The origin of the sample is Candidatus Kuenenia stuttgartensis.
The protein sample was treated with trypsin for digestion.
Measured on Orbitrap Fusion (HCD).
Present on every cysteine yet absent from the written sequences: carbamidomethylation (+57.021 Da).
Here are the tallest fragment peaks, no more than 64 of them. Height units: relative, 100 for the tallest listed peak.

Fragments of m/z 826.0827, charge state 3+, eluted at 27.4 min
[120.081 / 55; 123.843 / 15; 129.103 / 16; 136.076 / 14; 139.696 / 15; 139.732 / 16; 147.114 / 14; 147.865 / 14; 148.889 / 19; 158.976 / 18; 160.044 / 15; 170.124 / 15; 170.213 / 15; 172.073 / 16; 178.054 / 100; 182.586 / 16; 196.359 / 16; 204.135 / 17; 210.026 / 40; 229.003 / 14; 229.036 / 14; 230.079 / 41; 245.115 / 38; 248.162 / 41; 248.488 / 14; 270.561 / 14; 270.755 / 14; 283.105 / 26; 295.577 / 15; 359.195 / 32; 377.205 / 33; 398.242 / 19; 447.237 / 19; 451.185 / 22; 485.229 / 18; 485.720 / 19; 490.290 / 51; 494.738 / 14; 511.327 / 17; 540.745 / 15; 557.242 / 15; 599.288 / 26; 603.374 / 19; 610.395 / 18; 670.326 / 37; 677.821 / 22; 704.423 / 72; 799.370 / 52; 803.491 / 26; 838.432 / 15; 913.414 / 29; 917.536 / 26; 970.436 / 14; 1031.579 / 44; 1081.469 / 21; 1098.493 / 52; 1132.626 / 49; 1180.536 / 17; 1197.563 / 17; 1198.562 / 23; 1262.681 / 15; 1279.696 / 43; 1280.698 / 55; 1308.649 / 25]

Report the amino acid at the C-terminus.
K (lysine).

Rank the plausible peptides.
LPVCEAENGQVFTNNVTIIETK
P(correct): 99%
Next best: none found

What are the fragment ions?
147.11 [y1]; 248.16 [y2]; 377.21 [y3]; 490.29 [y4]; 603.37 [y5]; 704.42 [y6]; 803.49 [y7]; 917.54 [y8]; 1031.58 [y9]; 1132.63 [y10]; 1279.70 [y11]; 599.29 [b5]; 670.33 [b6]; 799.37 [b7]; 913.41 [b8]; 970.44 [b9]; 1098.49 [b10]; 1197.56 [b11]; 129.10 [y1-H2O]; 359.20 [y3-H2O]; 1262.68 [y11-NH3]; 1081.47 [b10-NH3]; 1180.54 [b11-NH3]; 172.07 [int NG]; 557.24 [int PVCEA]; 120.08 [immonium F]; 1198.56 [b11 isotope]; 1280.70 [y11 isotope]

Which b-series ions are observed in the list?
b5, b6, b7, b8, b9, b10 and b11.

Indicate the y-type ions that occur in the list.
y1, y2, y3, y4, y5, y6, y7, y8, y9, y10 and y11.

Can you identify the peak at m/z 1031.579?
The identity of the m/z 1031.579 peak is y9: the last 9 residues (NNVTIIETK), charge 1+.